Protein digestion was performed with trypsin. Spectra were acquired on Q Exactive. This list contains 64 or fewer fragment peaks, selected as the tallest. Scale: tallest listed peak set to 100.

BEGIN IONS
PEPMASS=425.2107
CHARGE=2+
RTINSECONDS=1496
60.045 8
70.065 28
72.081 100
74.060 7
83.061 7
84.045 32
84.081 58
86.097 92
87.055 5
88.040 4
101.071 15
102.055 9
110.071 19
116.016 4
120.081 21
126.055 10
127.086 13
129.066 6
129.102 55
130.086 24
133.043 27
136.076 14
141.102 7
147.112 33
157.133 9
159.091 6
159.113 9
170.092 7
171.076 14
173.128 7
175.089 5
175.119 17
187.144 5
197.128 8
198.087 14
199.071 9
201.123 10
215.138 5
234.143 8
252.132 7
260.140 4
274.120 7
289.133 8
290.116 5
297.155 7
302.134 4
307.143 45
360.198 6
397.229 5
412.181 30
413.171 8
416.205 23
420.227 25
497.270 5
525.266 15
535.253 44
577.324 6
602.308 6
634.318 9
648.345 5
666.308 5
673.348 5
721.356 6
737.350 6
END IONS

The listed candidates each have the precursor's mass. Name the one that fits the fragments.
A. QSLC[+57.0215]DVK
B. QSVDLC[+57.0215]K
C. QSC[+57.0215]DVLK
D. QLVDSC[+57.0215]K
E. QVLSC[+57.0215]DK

B, that is, QSVDLC[+57.0215]K. Ion matches (b and y): 3 for A, 6 for B, 3 for C, 3 for D and 2 for E.

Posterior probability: 99%
Fragment ions: 60.045 immonium S, 72.081 immonium V, 84.045 immonium Q-NH3, 84.081 immonium K-NH3, 86.097 immonium L/I, 88.040 immonium D, 101.071 a1, 129.102 y1-H2O, 130.086 y1-NH3, 133.043 immonium C(cam), 147.112 y1, 198.087 b2-H2O, 199.071 b2-NH3, 274.120 LC[+57.0215] internal, 289.133 y2-H2O, 290.116 y2-NH3, 297.155 b3-H2O, 302.134 SVD internal, 307.143 y2, 412.181 b4-H2O, 416.205 parent-H2O²⁺, 420.227 y3, 525.266 b5-H2O, 535.253 y4, 634.318 y5, 721.356 y6